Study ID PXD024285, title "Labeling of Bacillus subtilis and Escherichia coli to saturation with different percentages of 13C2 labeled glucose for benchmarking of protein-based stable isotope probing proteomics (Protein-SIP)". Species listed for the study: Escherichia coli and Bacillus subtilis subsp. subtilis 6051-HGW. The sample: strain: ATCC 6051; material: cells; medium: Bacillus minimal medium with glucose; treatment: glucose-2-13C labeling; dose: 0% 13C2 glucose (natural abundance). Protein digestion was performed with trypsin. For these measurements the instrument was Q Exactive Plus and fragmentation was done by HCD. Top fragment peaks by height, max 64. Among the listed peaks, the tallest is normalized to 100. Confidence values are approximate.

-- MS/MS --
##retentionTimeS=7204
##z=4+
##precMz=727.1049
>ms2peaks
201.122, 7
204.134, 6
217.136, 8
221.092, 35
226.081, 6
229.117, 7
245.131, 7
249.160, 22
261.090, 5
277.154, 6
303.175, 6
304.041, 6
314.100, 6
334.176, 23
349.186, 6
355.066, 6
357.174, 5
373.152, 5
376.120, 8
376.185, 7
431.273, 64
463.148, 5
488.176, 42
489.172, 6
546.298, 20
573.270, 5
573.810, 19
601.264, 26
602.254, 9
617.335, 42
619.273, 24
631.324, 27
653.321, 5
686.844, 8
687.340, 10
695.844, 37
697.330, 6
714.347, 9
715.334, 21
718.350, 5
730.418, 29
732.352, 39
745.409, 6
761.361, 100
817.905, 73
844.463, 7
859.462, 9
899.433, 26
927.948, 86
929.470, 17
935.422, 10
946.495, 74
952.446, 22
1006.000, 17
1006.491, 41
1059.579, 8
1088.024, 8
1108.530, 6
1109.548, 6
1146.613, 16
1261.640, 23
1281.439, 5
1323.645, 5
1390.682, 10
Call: ENFDLIYGVGYLMEDSISEIADQRK
Certainty: firm
Runners-up: none close
Elemental formula: C128H197N31O44S; Theoretical neutral mass: 2904.3851 Da; Intensity explained: 87%; Species: Bacillus subtilis
Fragment annotation: [(201.122, "int(SI)"), (217.136, "int(LM-CO)"), (221.092, "int(YG)"), (226.081, "b2-H2O"), (229.117, "int(DL)"), (245.131, "int(LM)"), (249.160, "int(IY-CO)"), (261.090, "int(ME)"), (277.154, "int(IY)"), (334.176, "int(IYG)"), (373.152, "b3-H2O"), (376.120, "int(MED)"), (376.185, "int(FDL)"), (431.273, "y3"), (463.148, "int(MEDS)"), (488.176, "b4-H2O"), (546.298, "y4"), (573.810, "y10 2+"), (601.264, "b5-H2O"), (617.335, "y5"), (619.273, "b5"), (631.324, "y11 2+"), (686.844, "y12-H2O 2+"), (687.340, "y12-H2O 2+ iso1"), (695.844, "y12 2+"), (714.347, "b6-H2O"), (715.334, "b6-NH3"), (730.418, "y6"), (732.352, "b6"), (761.361, "y13 2+"), (817.905, "y14 2+"), (859.462, "y7"), (899.433, "y15 2+"), (927.948, "y16 2+"), (929.470, "y8-NH3"), (935.422, "b8-NH3"), (946.495, "y8"), (952.446, "b8"), (1006.000, "y18 2+"), (1059.579, "y9"), (1108.530, "b10"), (1146.613, "y10"), (1261.640, "y11"), (1390.682, "y12")]